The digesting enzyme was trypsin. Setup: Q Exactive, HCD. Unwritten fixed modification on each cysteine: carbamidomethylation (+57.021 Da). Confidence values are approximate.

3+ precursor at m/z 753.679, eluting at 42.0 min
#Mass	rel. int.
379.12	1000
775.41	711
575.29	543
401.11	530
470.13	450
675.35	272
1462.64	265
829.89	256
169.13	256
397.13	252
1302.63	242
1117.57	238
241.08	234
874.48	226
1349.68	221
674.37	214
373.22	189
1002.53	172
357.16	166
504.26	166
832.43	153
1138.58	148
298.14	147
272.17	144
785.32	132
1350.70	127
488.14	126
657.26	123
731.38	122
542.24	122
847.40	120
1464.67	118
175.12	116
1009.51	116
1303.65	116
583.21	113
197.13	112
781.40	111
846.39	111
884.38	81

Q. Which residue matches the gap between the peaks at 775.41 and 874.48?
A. With a residue mass of 99.07, valine (V) matches the gap of 99.07.

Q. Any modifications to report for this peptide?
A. Yes. What should be reported: cyclisation to pyroglutamate on the N-terminus.

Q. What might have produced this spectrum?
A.
#1 (-17.03)-QECSIPVCGQDQVTVAMTPR (confident, 99%)

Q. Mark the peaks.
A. [(169.13, "int. PV-CO"), (175.12, "y1"), (197.13, "int. PV"), (241.08, "b2"), (272.17, "y2"), (357.16, "int. PVC"), (373.22, "y3"), (401.11, "b3"), (470.13, "b4-H2O"), (488.14, "b4"), (504.26, "y4"), (542.24, "int. PVCGQ"), (575.29, "y5"), (583.21, "b5-H2O"), (657.26, "int. PVCGQD"), (674.37, "y6"), (775.41, "y7"), (829.89, "y15²⁺"), (874.48, "y8"), (1002.53, "y9"), (1117.57, "y10"), (1302.63, "y12"), (1462.64, "y13")]

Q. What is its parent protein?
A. Prothrombin (F2, P00734), residues 179 to 198.

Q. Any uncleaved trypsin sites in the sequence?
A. Missed cleavages: none.